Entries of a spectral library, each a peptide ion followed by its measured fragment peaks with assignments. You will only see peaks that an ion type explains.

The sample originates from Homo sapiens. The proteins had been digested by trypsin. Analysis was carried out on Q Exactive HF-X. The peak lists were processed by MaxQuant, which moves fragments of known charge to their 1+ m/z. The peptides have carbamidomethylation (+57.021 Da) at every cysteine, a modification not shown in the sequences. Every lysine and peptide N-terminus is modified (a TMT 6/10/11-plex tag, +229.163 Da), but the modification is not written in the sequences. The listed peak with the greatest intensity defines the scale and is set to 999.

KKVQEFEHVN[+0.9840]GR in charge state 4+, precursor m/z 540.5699
101.071|29 "Q immonium"
102.055|68 "E immonium"
110.072|691 "H immonium"
112.087|73 "R-NH3 immonium"
120.081|136 "F immonium"
158.093|110 "y1-NH3"
175.119|208 "y1"
209.140|63 "int. HV-CO"
215.114|80 "y2-NH3"
230.171|751 "cleaved tag"
232.141|999 "y2"
237.136|57 "int. HV"
249.099|46 "int. EH-H2O"
267.111|46 "int. EH"
330.142|31 "y3-NH3"
352.162|31 "int. HVN[+0.9840]"
446.237|185 "y4"
559.435|87 "a1"
583.297|396 "y5"
712.340|65 "y6"
859.410|49 "y7"
944.689|65 "b2"
1015.763|174 "a3"
1043.758|75 "b3"
1143.821|87 "a4"
1171.816|281 "b4"
1272.864|393 "a5"
1300.860|632 "b5"
1419.932|327 "a6"
1447.930|319 "b6"
1548.975|153 "a7"
1549.979|213 "a7 isotope"
1576.971|683 "b7"
Probability correct: 0.99